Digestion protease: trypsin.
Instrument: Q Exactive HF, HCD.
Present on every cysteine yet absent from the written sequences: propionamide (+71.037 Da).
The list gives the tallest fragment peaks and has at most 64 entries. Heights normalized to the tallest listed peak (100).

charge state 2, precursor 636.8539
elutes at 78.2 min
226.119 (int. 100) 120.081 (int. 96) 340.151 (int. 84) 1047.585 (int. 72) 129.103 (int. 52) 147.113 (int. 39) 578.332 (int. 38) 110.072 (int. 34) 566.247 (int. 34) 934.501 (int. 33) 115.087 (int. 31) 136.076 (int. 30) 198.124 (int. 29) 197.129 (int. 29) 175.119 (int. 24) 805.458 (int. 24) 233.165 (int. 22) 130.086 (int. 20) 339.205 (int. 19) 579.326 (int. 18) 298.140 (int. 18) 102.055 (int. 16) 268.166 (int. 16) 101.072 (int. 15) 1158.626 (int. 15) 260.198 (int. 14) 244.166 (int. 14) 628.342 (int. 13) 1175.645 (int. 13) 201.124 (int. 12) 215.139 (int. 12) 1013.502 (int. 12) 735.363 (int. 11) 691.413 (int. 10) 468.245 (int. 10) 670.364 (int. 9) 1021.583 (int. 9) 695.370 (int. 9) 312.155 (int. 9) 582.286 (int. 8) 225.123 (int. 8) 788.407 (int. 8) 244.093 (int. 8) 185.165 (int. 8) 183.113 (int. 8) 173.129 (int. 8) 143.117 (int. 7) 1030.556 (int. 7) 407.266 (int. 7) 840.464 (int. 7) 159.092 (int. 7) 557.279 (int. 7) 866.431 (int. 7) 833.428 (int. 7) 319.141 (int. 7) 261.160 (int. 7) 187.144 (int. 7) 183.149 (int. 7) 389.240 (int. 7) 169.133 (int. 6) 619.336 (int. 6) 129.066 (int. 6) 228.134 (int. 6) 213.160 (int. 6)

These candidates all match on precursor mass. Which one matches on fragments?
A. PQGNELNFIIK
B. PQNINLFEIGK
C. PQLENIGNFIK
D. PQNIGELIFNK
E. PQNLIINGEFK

Candidate C.

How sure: confident, 99%
Ions assigned: {"101.07": "Imm-Q", "102.06": "Imm-E", "120.08": "Imm-F", "129.10": "y_1-18", "130.09": "y_1-17", "147.11": "y_1", "198.12": "a_2", "226.12": "b_2", "228.13": "internal-NI", "233.17": "internal-FI-28", "244.09": "internal-EN", "260.20": "y_2", "261.16": "internal-FI", "319.14": "internal-GNF", "339.21": "b_3", "407.27": "y_3", "468.25": "b_4", "578.33": "y_5", "579.33": "y_10-18(2+)", "582.29": "b_5", "628.34": "parent-17(2+)", "691.41": "y_6", "695.37": "b_6", "735.36": "b_7-17", "805.46": "y_7", "866.43": "b_8", "934.50": "y_8", "1013.50": "b_9", "1030.56": "y_9-17", "1047.59": "y_9", "1158.63": "y_10-17", "1175.65": "y_10"}